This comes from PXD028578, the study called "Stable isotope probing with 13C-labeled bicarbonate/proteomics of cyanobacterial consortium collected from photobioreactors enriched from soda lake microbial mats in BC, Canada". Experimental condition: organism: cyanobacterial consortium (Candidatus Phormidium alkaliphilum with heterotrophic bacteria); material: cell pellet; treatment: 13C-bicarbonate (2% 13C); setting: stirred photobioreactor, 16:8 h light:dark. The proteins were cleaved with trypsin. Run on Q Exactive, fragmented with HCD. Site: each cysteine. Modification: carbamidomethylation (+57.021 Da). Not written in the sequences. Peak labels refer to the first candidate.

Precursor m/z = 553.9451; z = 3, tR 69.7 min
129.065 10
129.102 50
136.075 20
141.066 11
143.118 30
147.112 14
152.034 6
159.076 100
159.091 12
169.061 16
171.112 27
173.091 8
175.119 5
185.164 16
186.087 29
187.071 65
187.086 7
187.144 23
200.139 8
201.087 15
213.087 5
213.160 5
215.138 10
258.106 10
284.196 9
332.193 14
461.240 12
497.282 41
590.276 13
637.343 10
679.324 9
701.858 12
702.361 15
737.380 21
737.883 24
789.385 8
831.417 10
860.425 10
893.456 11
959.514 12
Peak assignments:
| m/z | ion |
|---|---|
| 129.065 | internal-AG |
| 129.102 | y1-H2O |
| 147.112 | y1 |
| 159.076 | a2 |
| 169.061 | b2-H2O |
| 173.091 | internal-AE-CO |
| 186.087 | internal-AGG |
| 187.071 | b2 |
| 200.139 | internal-AK |
| 201.087 | internal-AE |
| 258.106 | b3 |
| 332.193 | y4 |
| 461.240 | y5 |
| 590.276 | y6 |
| 637.343 | y12++ |
| 701.858 | y13++ |
| 702.361 | y13++ 13C |
| 737.380 | y14++ |
| 737.883 | y14++ 13C |
| 831.417 | y8 |
| 959.514 | y9 |
Call: DAAEDAKKQIEEAGGK
Estimated probability: 99%
Modifications: none; Neutral mass: 1658.813 Da